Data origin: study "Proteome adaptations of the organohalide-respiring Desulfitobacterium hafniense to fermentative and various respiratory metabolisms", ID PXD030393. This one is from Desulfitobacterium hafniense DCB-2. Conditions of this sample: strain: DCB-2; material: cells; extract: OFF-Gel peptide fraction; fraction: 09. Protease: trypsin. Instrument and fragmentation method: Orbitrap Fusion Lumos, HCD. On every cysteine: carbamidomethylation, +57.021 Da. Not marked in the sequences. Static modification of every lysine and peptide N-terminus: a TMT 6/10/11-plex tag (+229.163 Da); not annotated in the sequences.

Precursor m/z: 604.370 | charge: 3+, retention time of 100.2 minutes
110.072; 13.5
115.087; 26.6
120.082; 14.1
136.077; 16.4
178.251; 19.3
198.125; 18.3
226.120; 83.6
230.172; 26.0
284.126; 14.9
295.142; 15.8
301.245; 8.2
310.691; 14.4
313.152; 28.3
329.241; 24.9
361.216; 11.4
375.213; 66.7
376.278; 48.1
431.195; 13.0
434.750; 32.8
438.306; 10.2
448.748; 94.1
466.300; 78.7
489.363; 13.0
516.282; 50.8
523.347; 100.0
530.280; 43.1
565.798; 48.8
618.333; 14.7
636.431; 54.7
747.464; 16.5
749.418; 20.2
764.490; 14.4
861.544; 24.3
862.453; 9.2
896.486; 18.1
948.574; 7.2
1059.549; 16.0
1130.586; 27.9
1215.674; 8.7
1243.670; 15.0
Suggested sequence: STAQ[Deamidated]PFPLHLLK
Reliability: 0.50
Measured neutral mass: 1810.088 Da
Assignments: {"immonium H": 110.07, "immonium F": 120.08, "intact tag": 230.17, "y_1": 376.28, "y_2": 489.36, "b_4": 618.33, "b_6": 862.45}